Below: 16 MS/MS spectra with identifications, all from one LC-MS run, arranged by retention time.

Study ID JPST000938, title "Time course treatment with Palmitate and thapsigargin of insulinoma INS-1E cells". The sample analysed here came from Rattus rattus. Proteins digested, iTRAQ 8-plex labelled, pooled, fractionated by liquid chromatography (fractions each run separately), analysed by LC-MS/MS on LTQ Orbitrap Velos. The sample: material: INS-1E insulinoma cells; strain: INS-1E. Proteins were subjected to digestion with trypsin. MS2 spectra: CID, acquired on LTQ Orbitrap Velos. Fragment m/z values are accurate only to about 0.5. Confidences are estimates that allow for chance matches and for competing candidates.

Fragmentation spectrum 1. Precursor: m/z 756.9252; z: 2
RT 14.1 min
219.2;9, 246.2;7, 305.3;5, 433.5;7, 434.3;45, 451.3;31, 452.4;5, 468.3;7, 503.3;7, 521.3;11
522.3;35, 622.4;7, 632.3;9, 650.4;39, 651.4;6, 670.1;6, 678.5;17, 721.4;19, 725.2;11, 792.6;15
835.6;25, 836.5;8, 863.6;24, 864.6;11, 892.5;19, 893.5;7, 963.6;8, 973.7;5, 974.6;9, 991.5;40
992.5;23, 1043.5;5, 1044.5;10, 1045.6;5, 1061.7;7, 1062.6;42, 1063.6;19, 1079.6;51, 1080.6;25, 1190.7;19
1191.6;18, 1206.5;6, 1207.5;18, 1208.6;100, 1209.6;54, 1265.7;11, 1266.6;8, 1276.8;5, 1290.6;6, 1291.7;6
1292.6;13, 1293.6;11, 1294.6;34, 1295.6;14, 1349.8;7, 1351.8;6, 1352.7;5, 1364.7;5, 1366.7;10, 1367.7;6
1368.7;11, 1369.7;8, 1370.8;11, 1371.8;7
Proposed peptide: [iTRAQ8plex]-ESEANGVAK[iTRAQ8plex]
How sure: 0.99
Ion assignments:
mz,ion
434.3,b1
451.3,y1
452.4,y1 M+1
503.3,b2-H2O
521.3,b2
522.3,y2
622.4,a3
632.3,b3-H2O
650.4,b3
651.4,b3 M+1
678.5,y4
721.4,b4
792.6,y5
835.6,b5
836.5,b5 M+1
863.6,y6
864.6,y6 M+1
892.5,b6
893.5,b6 M+1
973.7,b7-H2O
974.6,y7-H2O
991.5,b7
992.5,b7 M+1
1044.5,b8-H2O
1061.7,y8-H2O
1062.6,b8
1063.6,b8 M+1
1079.6,y8
1080.6,y8 M+1

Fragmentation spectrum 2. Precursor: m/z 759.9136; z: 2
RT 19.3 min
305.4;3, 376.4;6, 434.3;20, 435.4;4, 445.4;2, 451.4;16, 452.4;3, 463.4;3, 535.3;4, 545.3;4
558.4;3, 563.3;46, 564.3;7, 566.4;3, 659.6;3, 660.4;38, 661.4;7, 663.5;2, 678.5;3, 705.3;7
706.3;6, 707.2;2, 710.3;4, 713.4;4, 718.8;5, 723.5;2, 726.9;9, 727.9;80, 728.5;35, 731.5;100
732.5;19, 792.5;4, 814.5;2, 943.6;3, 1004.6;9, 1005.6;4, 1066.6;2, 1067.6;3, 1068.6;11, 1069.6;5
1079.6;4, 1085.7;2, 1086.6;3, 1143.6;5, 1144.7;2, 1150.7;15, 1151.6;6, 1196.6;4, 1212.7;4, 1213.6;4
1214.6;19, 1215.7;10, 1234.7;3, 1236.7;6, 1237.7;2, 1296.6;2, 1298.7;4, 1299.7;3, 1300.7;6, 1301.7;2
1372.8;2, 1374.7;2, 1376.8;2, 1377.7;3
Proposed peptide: [iTRAQ8plex]-ASLETM[Oxidation]DK[iTRAQ8plex]
How sure: 0.99
Ion assignments:
mz,ion
376.4,b1
434.3,y1-NH3
445.4,b2-H2O
451.4,y1
452.4,y1 M+1
463.4,b2
558.4,b3-H2O
563.3,y7-H2O^2
566.4,y2
705.3,b4
713.4,y3
814.5,y4
943.6,y5
1068.6,b7
1069.6,b7 M+1
1143.6,y7
1144.7,y7 M+1

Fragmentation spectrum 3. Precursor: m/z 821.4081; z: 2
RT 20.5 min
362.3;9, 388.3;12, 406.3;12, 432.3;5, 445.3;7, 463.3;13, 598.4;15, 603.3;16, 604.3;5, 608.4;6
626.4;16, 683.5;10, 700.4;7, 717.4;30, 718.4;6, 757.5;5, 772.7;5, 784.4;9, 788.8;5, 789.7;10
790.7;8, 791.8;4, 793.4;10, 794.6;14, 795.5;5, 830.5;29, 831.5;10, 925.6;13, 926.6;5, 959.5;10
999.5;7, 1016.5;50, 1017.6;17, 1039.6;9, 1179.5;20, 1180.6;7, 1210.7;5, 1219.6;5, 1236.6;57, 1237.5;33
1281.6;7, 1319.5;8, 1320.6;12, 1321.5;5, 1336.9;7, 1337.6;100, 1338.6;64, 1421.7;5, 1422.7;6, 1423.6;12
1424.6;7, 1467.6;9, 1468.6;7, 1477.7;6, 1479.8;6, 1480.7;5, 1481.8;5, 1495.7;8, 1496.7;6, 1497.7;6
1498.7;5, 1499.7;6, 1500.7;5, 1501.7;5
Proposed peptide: [iTRAQ8plex]-TGYGEINGNAGER
How sure: 0.99
Ion assignments:
mz,ion
406.3,b1
432.3,y4
445.3,b2-H2O
463.3,b2
598.4,a3
603.3,y6
604.3,y6 M+1
608.4,b3-H2O
626.4,b3
683.5,b4
700.4,y7-NH3
717.4,y7
718.4,y7 M+1
784.4,a5
794.6,b5-H2O
795.5,b5-H2O M+1
830.5,y8
831.5,y8 M+1
925.6,b6
926.6,b6 M+1
959.5,y9
999.5,y10-NH3
1016.5,y10
1017.6,y10 M+1
1039.6,b7
1179.5,y11
1180.6,y11 M+1
1210.7,b9
1219.6,y12-NH3
1236.6,y12
1237.5,y12 M+1
1281.6,b10
1467.6,b12
1468.6,b12 M+1

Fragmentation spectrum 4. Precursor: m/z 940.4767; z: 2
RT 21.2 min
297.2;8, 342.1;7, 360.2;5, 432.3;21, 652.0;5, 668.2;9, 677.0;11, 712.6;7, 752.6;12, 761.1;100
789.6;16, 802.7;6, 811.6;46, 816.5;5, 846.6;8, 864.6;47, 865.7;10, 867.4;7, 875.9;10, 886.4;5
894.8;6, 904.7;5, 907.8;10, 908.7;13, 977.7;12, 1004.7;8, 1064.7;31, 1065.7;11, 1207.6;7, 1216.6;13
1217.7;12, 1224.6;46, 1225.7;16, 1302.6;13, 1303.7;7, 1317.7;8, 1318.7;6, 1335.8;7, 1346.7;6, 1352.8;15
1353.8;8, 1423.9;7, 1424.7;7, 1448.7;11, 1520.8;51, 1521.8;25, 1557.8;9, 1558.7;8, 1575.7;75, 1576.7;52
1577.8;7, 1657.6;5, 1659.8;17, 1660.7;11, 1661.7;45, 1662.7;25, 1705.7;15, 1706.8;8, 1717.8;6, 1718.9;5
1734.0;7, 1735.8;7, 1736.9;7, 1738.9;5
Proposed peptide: [Acetyl]-SETPAQC[Carbamidomethyl]SIK[iTRAQ8plex]QER
How sure: 0.99
Ion assignments:
mz,ion
342.1,b3-H2O
360.2,b3
432.3,y3
668.2,y8-H2O^2
677.0,y8^2
712.6,y9^2
761.1,y10^2
811.6,y11^2
816.5,b7
846.6,y4-H2O
864.6,y4
865.7,y4 M+1
875.9,y12^2
886.4,b8-NH3
977.7,y5
1064.7,y6
1065.7,y6 M+1
1207.6,y7-NH3
1224.6,y7
1225.7,y7 M+1
1335.8,y8-NH3
1352.8,y8
1353.8,y8 M+1
1423.9,y9
1424.7,y9 M+1
1448.7,b10
1520.8,y10
1521.8,y10 M+1
1705.7,b12
1706.8,b12 M+1
1734.0,y12-NH3

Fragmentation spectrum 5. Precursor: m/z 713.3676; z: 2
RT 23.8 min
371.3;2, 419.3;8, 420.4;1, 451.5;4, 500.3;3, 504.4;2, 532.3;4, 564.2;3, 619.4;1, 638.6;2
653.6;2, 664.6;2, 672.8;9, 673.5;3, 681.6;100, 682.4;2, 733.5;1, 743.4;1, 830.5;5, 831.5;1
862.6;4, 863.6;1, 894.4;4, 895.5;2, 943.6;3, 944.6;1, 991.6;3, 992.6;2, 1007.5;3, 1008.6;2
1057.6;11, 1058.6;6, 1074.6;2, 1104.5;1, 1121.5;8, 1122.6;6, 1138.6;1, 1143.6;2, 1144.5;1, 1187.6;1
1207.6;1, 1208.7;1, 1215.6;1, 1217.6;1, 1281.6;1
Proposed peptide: [iTRAQ8plex]-NLSNEEM[Oxidation]IR
How sure: 0.90
Ion assignments:
mz,ion
419.3,b1
420.4,b1 M+1
532.3,b2
564.2,y4
862.6,b5
863.6,b5 M+1
894.4,y7
895.5,y7 M+1
991.6,b6
992.6,b6 M+1
1007.5,y8
1008.6,y8 M+1
1121.5,b7-NH3
1122.6,b7-NH3 M+1

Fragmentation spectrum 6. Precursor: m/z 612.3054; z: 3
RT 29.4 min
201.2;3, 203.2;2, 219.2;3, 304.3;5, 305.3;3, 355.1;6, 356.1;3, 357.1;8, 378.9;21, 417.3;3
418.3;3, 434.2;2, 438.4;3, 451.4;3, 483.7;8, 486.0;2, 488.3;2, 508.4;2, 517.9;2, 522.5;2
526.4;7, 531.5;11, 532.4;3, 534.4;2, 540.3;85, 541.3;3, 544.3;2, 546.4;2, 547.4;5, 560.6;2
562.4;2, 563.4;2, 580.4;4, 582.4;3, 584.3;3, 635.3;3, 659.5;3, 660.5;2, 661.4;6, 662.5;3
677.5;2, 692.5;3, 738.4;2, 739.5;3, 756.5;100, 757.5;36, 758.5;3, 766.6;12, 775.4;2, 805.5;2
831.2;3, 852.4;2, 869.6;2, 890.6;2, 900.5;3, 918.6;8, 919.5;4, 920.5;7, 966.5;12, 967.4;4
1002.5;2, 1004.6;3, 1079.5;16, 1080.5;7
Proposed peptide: [iTRAQ8plex]-GGSEGC[Carbamidomethyl]NIPQNIER
How sure: 0.99
Ion assignments:
mz,ion
304.3,y2
378.9,y6^2
417.3,y3
531.5,y4 or b8-H2O^2
540.3,b8^2
635.3,b4
659.5,y5
692.5,b5
738.4,y6-H2O
756.5,y6
757.5,y6 M+1
766.6,b12^2
852.4,b6
869.6,y7
966.5,b7
967.4,b7 M+1
1079.5,b8
1080.5,b8 M+1

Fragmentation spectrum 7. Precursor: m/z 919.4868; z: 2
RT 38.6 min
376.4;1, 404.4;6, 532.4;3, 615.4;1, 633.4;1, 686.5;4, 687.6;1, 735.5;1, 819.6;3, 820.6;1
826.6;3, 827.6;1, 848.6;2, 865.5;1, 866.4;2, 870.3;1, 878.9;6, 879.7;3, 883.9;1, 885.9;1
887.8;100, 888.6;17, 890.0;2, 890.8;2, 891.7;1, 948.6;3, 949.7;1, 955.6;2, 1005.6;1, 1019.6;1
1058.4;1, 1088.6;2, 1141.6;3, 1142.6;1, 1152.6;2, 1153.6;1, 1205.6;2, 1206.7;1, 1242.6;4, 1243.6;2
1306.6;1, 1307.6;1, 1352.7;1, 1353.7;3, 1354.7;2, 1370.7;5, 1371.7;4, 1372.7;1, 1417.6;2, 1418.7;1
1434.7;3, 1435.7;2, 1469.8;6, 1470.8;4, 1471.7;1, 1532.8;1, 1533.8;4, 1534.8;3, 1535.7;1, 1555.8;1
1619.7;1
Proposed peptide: [iTRAQ8plex]-VQTGEEGM[Oxidation]PLSTIR
How sure: 0.90
Ion assignments:
mz,ion
404.4,b1
532.4,b2
686.5,y6
687.6,y6 M+1
819.6,b5
820.6,b5 M+1
948.6,b6
949.7,b6 M+1
1434.7,y13
1435.7,y13 M+1
1533.8,b12-NH3
1534.8,b12-NH3 M+1

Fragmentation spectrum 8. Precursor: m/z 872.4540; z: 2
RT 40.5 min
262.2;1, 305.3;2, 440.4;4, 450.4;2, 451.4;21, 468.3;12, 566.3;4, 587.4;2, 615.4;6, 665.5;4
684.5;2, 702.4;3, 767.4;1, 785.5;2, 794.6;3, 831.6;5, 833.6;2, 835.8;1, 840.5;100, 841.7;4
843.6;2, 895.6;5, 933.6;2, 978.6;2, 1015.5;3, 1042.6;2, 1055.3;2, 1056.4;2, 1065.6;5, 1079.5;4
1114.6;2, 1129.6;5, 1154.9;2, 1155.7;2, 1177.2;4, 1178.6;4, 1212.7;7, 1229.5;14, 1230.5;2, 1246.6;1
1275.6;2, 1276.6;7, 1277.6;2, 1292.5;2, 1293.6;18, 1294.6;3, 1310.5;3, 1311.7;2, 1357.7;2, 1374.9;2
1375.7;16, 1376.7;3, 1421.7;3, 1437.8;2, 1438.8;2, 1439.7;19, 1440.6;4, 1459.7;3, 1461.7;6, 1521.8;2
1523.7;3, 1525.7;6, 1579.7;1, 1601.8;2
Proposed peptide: [iTRAQ8plex]-YFSM[Oxidation]TEVDK[iTRAQ8plex]
How sure: 0.99
Ion assignments:
mz,ion
440.4,a1
451.4,y1
468.3,b1
566.3,y2
587.4,a2
615.4,b2
665.5,y3
702.4,b3
794.6,y4
895.6,y5
1079.5,b6
1129.6,y7
1178.6,b7
1275.6,b8-H2O
1293.6,b8
1294.6,b8 M+1

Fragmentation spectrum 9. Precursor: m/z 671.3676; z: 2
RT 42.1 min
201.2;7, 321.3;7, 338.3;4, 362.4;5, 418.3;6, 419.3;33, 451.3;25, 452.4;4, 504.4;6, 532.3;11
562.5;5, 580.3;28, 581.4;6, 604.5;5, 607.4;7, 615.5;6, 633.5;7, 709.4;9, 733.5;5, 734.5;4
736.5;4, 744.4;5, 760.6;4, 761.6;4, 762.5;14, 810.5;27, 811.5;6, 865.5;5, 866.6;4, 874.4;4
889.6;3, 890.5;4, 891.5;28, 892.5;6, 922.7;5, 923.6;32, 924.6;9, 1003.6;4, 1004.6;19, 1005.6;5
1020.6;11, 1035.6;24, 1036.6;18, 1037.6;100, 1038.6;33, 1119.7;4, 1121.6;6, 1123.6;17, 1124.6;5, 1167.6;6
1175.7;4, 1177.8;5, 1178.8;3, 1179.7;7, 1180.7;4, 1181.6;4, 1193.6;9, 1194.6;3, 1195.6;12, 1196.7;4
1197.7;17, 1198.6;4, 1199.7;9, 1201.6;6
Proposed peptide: [iTRAQ8plex]-NLTEELYR
How sure: 0.99
Ion assignments:
mz,ion
321.3,y2-NH3
338.3,y2
419.3,b1
451.3,y3
452.4,y3 M+1
504.4,a2
532.3,b2
580.3,y4
581.4,y4 M+1
615.5,b3-H2O
633.5,b3
709.4,y5
744.4,b4-H2O
762.5,b4
810.5,y6
811.5,y6 M+1
891.5,b5
892.5,b5 M+1
923.6,y7
924.6,y7 M+1
1004.6,b6
1005.6,b6 M+1
1167.6,b7

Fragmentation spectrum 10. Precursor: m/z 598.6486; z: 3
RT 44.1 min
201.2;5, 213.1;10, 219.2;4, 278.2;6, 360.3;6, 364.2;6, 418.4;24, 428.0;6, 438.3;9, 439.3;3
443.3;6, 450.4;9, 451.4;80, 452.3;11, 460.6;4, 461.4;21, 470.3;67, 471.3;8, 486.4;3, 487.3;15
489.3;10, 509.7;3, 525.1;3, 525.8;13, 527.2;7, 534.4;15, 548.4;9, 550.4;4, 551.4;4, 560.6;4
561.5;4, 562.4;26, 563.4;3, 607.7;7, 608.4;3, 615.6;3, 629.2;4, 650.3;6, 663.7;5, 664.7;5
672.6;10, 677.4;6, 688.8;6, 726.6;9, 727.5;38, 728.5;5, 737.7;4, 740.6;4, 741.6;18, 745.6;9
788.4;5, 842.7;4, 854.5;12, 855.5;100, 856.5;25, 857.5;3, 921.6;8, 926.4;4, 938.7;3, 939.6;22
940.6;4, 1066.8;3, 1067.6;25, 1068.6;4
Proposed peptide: [iTRAQ8plex]-LC[Carbamidomethyl]YNPDFEK[iTRAQ8plex]
How sure: 0.99
Ion assignments:
mz,ion
418.4,b1
451.4,y1
452.3,y1 M+1
461.4,y5-H2O^2
470.3,y5^2
527.2,y6^2
534.4,b6^2
550.4,a2
562.4,y2-H2O
672.6,b8^2
727.5,y3
728.5,y3 M+1
741.6,b3
855.5,b4
856.5,b4 M+1
921.6,y5-H2O
939.6,y5
940.6,y5 M+1
1067.6,b6
1068.6,b6 M+1

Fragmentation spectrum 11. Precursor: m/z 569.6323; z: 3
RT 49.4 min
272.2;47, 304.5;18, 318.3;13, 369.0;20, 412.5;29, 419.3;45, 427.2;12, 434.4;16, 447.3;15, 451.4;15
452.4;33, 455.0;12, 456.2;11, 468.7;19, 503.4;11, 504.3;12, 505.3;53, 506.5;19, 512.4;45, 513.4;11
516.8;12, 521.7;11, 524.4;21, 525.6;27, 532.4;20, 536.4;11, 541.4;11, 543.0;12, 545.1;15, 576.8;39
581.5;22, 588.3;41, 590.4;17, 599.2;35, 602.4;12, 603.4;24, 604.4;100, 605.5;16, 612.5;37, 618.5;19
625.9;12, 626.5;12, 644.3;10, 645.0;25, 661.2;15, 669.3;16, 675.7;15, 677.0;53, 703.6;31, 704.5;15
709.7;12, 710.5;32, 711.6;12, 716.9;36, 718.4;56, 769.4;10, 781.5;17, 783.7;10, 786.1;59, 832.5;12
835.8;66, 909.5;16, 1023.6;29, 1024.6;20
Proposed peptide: [iTRAQ8plex]-ALEGPENC[Carbamidomethyl]LFPR
How sure: 0.90
Ion assignments:
mz,ion
272.2,y2
419.3,y3
451.4,b6^2
468.7,y7^2
516.8,y8^2
532.4,y4
588.3,b8^2
590.4,a3
618.5,b3
645.0,b9^2
718.4,b10^2

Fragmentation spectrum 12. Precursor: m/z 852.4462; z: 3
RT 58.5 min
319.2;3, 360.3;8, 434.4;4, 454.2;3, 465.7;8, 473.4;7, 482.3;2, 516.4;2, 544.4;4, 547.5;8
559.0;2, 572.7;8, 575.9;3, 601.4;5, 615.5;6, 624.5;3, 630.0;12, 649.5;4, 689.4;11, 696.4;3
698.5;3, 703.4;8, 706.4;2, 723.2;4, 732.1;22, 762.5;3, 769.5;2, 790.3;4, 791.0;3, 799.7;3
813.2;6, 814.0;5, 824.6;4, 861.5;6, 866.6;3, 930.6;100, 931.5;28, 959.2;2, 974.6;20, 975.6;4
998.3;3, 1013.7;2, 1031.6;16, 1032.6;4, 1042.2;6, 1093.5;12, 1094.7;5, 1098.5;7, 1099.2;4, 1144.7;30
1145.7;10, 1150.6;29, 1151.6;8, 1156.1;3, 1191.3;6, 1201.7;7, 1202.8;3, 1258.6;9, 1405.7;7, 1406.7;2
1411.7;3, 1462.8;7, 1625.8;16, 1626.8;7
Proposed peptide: [iTRAQ8plex]-SVFSVDPNFGNITLVEELDR
How sure: 0.90
Ion assignments:
mz,ion
473.4,b2-H2O
544.4,y9^2
601.4,y10^2
630.0,y11^2
703.4,y12^2
824.6,b5
866.6,y15^2
974.6,y8
975.6,y8 M+1
1150.6,b8
1151.6,b8 M+1
1191.3,b19^2
1201.7,y10
1202.8,y10 M+1
1258.6,y11
1405.7,y12
1406.7,y12 M+1

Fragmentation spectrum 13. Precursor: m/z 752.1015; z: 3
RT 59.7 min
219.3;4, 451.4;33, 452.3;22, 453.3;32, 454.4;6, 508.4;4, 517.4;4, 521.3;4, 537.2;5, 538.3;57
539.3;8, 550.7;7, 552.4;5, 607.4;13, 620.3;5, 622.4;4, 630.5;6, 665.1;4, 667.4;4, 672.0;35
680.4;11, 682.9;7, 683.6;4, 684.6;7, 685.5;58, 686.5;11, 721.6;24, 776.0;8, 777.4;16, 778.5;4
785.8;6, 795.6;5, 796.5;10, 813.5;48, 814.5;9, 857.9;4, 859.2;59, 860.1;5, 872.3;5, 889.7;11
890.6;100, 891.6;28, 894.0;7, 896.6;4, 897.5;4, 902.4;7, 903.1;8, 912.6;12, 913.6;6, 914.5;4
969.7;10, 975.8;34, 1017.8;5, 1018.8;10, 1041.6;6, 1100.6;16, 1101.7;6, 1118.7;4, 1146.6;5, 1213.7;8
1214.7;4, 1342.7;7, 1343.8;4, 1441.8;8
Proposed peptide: [iTRAQ8plex]-M[Oxidation]PEVIPILEVQFSK[iTRAQ8plex]
How sure: 0.99
Ion assignments:
mz,ion
451.4,y1
538.3,y2
539.3,y2 M+1
607.4,b8^2
667.4,y3-H2O
672.0,b9^2
682.9,y9^2
685.5,y3
686.5,y3 M+1
721.6,b10^2
777.4,b4
778.5,b4 M+1
795.6,y4-H2O
796.5,y4-NH3
813.5,y4
814.5,y4 M+1
859.2,b12^2
890.6,b5
891.6,b5 M+1
912.6,y5
913.6,y5 M+1
969.7,b6-H2O
1041.6,y6
1100.6,b7
1101.7,b7 M+1
1213.7,b8
1214.7,b8 M+1
1342.7,b9
1343.8,b9 M+1
1441.8,b10

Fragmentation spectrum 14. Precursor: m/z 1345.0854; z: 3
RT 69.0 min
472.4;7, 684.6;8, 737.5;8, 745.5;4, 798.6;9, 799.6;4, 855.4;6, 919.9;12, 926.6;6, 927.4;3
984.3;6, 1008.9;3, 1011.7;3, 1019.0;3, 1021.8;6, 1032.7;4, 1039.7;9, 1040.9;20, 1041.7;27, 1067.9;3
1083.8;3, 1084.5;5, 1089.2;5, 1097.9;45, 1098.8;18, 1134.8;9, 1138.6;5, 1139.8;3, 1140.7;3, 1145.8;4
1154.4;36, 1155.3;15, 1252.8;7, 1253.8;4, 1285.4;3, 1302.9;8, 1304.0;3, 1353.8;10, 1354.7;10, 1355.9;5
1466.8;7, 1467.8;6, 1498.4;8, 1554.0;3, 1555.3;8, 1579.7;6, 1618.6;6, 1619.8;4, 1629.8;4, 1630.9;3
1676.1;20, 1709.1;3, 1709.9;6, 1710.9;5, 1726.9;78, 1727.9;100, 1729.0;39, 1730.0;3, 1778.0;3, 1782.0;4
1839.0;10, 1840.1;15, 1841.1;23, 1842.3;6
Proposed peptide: [iTRAQ8plex]-K[iTRAQ8plex]GQVLSVC[Carbamidomethyl]VEEENIIPYITNVLQNPDLALR
How sure: 0.90
Ion assignments:
mz,ion
472.4,y4
684.6,y6
737.5,b1
798.6,y7
799.6,y7 M+1
919.9,b11^2
926.6,y8
927.4,y8 M+1
984.3,b12^2
1021.8,b4
1039.7,y9
1040.9,b13^2
1097.9,b14^2
1134.8,b5
1138.6,y10
1139.8,y10 M+1
1154.4,b15^2
1252.8,y11
1253.8,y11 M+1
1302.9,b7-H2O
1304.0,b7-H2O M+1
1353.8,y12
1466.8,y13
1467.8,y13 M+1
1618.6,b23^2
1629.8,y14
1630.9,y14 M+1
1709.1,b10
1726.9,y15
1727.9,y15 M+1
1840.1,y16

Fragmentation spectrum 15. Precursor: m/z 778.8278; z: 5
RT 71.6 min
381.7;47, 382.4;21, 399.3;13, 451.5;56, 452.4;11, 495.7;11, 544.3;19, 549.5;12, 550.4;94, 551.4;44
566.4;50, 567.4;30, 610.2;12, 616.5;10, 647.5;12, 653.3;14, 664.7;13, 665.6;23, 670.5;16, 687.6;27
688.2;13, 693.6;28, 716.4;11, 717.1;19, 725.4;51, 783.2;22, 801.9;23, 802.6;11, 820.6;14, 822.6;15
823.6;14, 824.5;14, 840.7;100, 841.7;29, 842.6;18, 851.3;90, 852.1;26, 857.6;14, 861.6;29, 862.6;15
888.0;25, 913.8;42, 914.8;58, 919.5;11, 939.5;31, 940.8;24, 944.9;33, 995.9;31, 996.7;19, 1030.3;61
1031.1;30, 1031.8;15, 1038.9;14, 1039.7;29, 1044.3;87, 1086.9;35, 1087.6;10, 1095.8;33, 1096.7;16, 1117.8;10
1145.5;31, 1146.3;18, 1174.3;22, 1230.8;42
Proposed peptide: [iTRAQ8plex]-ASLDRPFTSLESAFYSIVGLNSLGAQVPDVK[iTRAQ8plex]
How sure: 0.99
Ion assignments:
mz,ion
451.5,y1
452.4,y1 M+1
550.4,y2
551.4,y2 M+1
665.6,y3
840.7,b13^2
861.6,y5
862.6,y5 M+1
995.9,b15^2
1095.8,b17^2
1117.8,y8
1145.5,b18^2
1230.8,y9

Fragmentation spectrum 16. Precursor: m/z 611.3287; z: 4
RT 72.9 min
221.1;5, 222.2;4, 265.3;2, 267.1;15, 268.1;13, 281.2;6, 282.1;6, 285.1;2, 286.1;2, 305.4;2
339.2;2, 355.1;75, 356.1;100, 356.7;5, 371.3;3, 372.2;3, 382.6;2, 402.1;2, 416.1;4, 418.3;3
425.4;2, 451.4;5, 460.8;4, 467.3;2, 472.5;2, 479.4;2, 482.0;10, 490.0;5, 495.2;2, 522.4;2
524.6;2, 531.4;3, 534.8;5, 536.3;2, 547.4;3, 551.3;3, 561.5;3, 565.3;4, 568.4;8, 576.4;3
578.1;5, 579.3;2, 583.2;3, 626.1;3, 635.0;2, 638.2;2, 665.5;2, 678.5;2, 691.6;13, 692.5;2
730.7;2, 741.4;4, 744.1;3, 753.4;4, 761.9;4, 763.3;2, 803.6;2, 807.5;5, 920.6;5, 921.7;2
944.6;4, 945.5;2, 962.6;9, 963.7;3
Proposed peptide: [iTRAQ8plex]-IIM[Oxidation]ELFSNIVPQTAENFR
How sure: 0.90
Ion assignments:
mz,ion
482.0,y8^2
547.4,y4-H2O
565.3,y4
691.6,b9^2
807.5,b4
920.6,b5
921.7,b5 M+1
944.6,y8-H2O
945.5,y8-H2O M+1
962.6,y8
963.7,y8 M+1